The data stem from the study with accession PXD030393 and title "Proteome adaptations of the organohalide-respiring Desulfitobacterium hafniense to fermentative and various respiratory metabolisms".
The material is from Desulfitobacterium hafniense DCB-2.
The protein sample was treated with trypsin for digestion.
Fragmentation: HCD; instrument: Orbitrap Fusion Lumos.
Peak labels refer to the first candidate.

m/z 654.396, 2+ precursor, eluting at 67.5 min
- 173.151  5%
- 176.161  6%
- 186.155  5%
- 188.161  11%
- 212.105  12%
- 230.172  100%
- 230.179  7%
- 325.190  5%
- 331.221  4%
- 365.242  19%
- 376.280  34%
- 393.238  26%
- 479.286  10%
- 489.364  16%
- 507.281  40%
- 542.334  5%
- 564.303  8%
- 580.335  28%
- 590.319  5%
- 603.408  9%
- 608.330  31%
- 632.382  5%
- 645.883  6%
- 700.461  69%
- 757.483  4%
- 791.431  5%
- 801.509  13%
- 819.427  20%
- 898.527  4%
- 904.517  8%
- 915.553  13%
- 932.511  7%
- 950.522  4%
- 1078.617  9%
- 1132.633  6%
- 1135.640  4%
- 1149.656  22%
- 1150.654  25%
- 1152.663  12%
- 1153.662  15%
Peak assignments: 212.11 = internal PN, 230.17 = whole tag, 325.19 = internal PNI, 365.24 = a1+, 376.28 = y1+, 393.24 = b1+, 479.29 = a2+, 489.36 = y2+, 507.28 = b2+, 580.34 = a3+, 590.32 = b3-H2O+, 603.41 = y3+, 608.33 = b3+, 645.88 = parent-NH3++, 700.46 = y4+, 791.43 = a5+, 801.51 = y5+, 819.43 = b5+, 898.53 = y6-NH3+, 904.52 = a6+, 915.55 = y6+, 932.51 = b6+
Candidate peptides:
* (tmt)-YNTPNIK(tmt)	99%
Intensity explained: 75%; From protein: UspA domain protein (Dhaf_0870, B8FX47); Residues: 41-47; Taxon: Desulfitobacterium hafniense; Measured neutral mass: 1306.777 Da; Peptide ends: one end was not made by the enzyme; Residues whose order the peaks leave open: none